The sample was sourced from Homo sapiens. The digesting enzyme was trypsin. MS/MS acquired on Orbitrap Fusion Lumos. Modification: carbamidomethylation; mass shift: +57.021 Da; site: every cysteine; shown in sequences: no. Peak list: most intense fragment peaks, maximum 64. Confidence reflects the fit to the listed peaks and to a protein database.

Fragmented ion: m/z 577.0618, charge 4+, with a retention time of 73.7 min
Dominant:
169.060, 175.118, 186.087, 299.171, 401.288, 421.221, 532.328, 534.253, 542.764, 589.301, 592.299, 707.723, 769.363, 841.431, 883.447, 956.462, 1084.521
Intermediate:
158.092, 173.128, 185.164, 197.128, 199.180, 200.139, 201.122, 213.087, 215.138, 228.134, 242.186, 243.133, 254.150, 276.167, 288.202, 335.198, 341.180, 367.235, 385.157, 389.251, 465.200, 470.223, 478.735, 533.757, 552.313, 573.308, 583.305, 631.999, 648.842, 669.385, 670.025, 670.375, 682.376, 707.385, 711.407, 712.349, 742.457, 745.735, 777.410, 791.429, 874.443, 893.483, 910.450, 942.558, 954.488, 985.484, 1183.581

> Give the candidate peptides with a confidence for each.
ANLLKPDKEIVQDGDHMIIR (99%)

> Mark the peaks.
a2 = 158.092; b2-NH3 = 169.060; y1 = 175.118; b2 = 186.087; NL-CO internal = 200.139; PD internal = 213.087; EI-CO internal = 215.138; NL internal = 228.134; LK internal = 242.186; EI internal = 243.133; y2 = 288.202; b3 = 299.171; y5 2+ = 335.198; KPD internal = 341.180; y3 = 401.288; y7 2+ = 421.221; y8-NH3 2+ = 470.223; y8 2+ = 478.735; y4 = 532.328; y9-H2O 2+ = 533.757; y9-NH3 2+ = 534.253; y9 2+ = 542.764; PDKEI internal = 583.305; y15 3+ = 589.301; y10 2+ = 592.299; y16 3+ = 631.999; y11 2+ = 648.842; y5 = 669.385; PDKEIV internal = 682.376; y18 3+ = 707.385; y18 3+ isotope = 707.723; y13 2+ = 777.410; y7 = 841.431; y15-H2O 2+ = 874.443; y15 2+ = 883.447; y8 = 956.462; y9 = 1084.521; y10 = 1183.581

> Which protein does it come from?
Retinol-binding protein 1 (RBP1, P09455), residues 34 to 53.

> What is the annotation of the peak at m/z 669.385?
m/z 669.385 corresponds to y5, i.e. the last 5 residues (HMIIR), charge 1+.

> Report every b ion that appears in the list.
b2 and b3.

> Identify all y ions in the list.
y1, y2, y3, y4, y5, y7, y8, y9, y10, y11, y13, y15, y16 and y18.